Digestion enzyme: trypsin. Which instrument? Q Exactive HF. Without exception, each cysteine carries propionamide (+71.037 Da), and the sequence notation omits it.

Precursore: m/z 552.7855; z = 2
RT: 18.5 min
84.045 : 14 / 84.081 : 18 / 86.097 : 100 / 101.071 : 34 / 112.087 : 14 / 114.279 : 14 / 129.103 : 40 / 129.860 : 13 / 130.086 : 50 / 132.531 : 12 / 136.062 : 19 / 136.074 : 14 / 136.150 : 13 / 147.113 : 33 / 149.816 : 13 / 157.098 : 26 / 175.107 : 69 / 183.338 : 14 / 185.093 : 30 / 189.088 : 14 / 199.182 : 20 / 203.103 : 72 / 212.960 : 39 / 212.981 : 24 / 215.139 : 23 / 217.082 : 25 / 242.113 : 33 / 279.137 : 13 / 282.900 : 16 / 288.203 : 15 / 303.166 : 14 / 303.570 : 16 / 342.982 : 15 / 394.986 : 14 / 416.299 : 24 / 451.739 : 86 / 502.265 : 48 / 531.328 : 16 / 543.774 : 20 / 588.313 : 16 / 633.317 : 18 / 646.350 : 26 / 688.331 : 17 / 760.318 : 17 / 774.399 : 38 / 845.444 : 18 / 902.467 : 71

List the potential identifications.
TTGAQDDLRK
Certainty: confident, 99%
Alternatives: none

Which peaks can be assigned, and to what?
{"y1 +K": 147.113, "y3 +LR": 416.299, "y4 +D": 531.328, "y5 +D": 646.350, "y6 +Q": 774.399, "y7 +A": 845.444, "y8 +G": 902.467, "y8++": 451.739, "y9++ +T": 502.265, "b2 +TT": 203.103, "y1-H2O": 129.103, "y1-NH3": 130.086, "b2-H2O": 185.093, "b3-H2O": 242.113, "a2": 175.107, "parent-H2O++": 543.774, "immonium Q-NH3": 84.045, "immonium K-NH3": 84.081, "immonium L/I": 86.097, "immonium Q": 101.071, "immonium R-NH3": 112.087}

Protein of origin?
Mitochondrial inner membrane m-AAA protease component AFG3L2 (AFG3L2, Q2KJI7), residues 644 to 653 (other genes whose proteins hold it: 1).

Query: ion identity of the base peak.
The peak at m/z 86.097 belongs to immonium L/I, i.e. the immonium ion of leucine or isoleucine.